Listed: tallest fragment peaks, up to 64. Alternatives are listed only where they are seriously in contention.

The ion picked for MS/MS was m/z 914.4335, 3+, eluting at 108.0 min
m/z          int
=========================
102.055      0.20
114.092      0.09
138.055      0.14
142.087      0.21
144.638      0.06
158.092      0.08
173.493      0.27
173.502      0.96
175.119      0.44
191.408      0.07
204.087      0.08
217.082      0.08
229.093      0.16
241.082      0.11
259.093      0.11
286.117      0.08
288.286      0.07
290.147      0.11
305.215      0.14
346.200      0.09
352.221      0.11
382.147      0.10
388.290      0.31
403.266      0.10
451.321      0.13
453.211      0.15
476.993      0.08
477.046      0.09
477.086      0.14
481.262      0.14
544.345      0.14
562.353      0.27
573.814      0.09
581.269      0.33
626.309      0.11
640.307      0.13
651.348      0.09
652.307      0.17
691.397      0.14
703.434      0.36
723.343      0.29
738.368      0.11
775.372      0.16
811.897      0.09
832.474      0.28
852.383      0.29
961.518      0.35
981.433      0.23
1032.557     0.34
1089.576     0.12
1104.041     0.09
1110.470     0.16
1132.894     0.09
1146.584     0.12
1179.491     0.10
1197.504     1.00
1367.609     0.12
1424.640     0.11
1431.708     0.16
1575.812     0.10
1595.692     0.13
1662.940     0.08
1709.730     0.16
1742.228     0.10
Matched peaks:
  102.055 immonium E
  114.092 a1
  142.087 b1
  158.092 y1-NH3
  175.119 y1
  217.082 internal SE
  229.093 internal GGGG
  241.082 internal EE-H2O
  259.093 internal EE
  290.147 y2
  305.215 intact tag
  352.221 b3^2
  453.211 y3
  481.262 b5^2
  544.345 internal EK(tmtpro)-H2O
  562.353 internal EK(tmtpro)
  581.269 y4
  652.307 y5
  691.397 internal EK(tmtpro)E
  703.434 b3
  723.343 y6
  832.474 b4
  852.383 y7
  961.518 b5
  981.433 y8
  1032.557 b6
  1089.576 b7
  1110.470 y9
  1179.491 y10-H2O
  1197.504 y10
  1367.609 y12
  1424.640 y13
  1431.708 b13
  1595.692 y16
  1709.730 y18
Top hit: (ac)-VEK(tmtpro)EEAGGGGGGGISEEEAAQYDR (99%)
Modified residues: acetylation on the N-terminus and a TMTpro tag on K3 | Monoisotopic mass: 2740.2749 Da | Precursor mass error: +1.4 ppm | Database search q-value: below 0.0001 | Protein match: SUMO-activating enzyme subunit 1 (Sae1, Q9R1T2) | Position in protein: 2-25 | Species: Mus musculus | Order taken from the database: E2-K3

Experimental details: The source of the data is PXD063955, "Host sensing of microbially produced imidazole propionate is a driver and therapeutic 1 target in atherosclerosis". The sample was prepared from Mus musculus. Peptides were generated by digestion with trypsin. Note that the data were acquired on Orbitrap Fusion with HCD fragmentation.